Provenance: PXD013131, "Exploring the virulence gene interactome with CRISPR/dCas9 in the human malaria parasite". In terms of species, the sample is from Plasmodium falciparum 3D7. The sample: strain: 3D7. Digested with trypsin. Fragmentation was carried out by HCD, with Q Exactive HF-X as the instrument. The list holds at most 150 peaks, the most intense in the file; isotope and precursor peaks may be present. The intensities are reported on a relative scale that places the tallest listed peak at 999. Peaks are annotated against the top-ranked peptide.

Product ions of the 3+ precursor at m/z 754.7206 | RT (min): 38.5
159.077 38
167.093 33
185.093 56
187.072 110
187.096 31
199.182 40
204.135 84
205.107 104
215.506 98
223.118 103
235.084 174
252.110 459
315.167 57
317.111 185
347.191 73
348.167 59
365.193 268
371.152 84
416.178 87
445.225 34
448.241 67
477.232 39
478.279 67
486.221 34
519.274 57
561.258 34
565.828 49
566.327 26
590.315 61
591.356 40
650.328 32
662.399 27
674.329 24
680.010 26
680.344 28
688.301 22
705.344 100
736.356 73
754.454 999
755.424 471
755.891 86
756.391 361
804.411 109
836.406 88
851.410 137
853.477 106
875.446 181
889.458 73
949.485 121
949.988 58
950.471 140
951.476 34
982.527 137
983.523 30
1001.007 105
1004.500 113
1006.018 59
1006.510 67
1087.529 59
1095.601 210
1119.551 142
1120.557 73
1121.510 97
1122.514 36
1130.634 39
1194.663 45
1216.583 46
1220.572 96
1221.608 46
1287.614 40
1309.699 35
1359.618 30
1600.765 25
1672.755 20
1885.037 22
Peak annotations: 167.093 (y(3) 2+) | 204.135 (y(2)) | 235.084 (b(2)-NH3) | 252.110 (b(2)) | 315.167 (y(3)-H2O) | 348.167 (b(3)-NH3) | 365.193 (b(3)) | 477.232 (y(5)) | 478.279 (b(4)) | 591.356 (b(5)) | 662.399 (b(6)) | 836.406 (y(18) 2+) | 851.410 (y(9)) | 949.485 (y(20) 2+) | 949.988 (y(20) 2+ 13C) | 950.471 (y(10)) | 951.476 (y(10) 13C) | 1006.018 (y(21) 2+) | 1087.529 (y(11)) | 1216.583 (y(12)) | 1287.614 (y(13)) | 1600.765 (y(17))
Possible sequences: {"NHIILAGGQAAEHVTTTASGEGK": "confident, 99%"}
Chemical formula: C95H156N30O34 | Monoisotopic mass: 2261.1400 Da | Precursor error: -0.0 ppm | Matched intensity: 28% | Source protein: Eukaryotic translation initiation factor 3 subunit I (PF3D7_0716800, Q8IBT2) | Observed mass: 2261.140 Da | Residues whose order the peaks leave open: N1-H2, G7-A10, T15-A18, S19-G20, G22-K23